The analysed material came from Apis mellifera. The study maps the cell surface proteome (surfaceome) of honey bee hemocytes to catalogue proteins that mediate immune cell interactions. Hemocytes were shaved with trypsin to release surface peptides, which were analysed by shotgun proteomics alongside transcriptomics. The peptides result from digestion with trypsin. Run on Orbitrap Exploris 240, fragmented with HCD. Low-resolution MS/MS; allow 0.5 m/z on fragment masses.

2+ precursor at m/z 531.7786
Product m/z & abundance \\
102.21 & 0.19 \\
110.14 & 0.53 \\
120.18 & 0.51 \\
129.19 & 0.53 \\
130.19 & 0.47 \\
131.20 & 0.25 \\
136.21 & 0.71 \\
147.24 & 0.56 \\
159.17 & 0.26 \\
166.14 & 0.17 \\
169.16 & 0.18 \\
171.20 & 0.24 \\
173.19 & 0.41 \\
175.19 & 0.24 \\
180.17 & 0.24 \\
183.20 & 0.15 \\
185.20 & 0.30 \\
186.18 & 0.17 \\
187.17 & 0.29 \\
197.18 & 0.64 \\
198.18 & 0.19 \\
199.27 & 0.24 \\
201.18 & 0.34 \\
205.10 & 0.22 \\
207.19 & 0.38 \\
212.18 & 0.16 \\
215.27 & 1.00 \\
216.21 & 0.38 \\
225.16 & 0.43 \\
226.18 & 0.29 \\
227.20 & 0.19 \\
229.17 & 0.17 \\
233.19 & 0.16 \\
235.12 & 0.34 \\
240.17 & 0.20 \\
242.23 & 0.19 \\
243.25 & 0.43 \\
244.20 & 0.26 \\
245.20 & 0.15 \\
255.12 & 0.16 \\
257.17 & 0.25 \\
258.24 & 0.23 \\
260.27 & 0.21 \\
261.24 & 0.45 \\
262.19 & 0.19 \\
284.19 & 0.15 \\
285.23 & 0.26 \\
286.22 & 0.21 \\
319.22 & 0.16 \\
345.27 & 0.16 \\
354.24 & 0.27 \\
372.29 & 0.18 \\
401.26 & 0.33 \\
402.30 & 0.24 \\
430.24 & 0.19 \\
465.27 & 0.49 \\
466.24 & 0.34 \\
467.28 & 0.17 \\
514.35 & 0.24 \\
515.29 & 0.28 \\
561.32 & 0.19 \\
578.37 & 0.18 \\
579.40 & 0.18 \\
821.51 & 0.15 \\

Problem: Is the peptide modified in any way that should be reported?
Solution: Yes, report oxidation on M7.

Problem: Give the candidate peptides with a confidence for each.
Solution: ELELIGM[Oxidation]NK
Reliability: 99%

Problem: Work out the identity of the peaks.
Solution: a2 215.27 | y1 147.24 | y1-18 129.19 | y4 465.27 | y2 261.24 | b2-18 225.16 | b2 243.25 | b3-18 354.24 | y5-17 561.32 | a1 102.21 | y5 578.37 | b3 372.29 | y4(2+) 233.19

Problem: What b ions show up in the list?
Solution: b2 and b3.

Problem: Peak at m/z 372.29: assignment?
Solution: m/z 372.29 represents b3, namely the first 3 residues (ELE), charge 1+.

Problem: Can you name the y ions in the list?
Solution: y1, y2, y4 and y5.